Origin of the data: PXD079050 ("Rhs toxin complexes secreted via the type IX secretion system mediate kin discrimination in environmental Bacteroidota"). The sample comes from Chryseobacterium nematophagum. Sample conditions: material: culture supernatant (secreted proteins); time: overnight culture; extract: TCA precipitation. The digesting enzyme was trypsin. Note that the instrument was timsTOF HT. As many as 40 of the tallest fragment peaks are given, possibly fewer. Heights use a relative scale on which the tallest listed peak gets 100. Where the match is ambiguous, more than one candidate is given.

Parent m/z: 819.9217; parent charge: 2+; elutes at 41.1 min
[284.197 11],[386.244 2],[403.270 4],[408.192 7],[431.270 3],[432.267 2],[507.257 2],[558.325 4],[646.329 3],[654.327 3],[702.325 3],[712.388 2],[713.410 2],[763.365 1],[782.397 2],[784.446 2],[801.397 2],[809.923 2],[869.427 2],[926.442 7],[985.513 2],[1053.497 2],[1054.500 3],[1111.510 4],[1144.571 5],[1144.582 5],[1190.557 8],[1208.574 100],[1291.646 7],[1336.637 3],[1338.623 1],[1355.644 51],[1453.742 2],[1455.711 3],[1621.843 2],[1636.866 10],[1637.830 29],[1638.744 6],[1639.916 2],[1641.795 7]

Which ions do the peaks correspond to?
- 284.197: b3
- 403.270: a4
- 408.192: y4
- 431.270: b4
- 507.257: y5
- 654.327: y6
- 782.397: y7
- 869.427: y8
- 926.442: y9
- 985.513: b10
- 1054.500: y10
- 1111.510: y11
- 1144.582: y12-CH4SO
- 1190.557: y12-H2O
- 1208.574: y12
- 1291.646: y13-CH4SO
- 1338.623: y13-NH3
- 1355.644: y13

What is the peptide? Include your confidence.
ALVFPGQGSQFVGM[Oxidation]GK, probability 0.99

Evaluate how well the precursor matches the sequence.
The calculated m/z is 819.9191, so the error is +3.2 ppm.

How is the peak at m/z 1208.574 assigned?
m/z 1208.574: y12, the last 12 residues (PGQGSQFVGMGK), charge 1+.

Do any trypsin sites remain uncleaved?
Zero.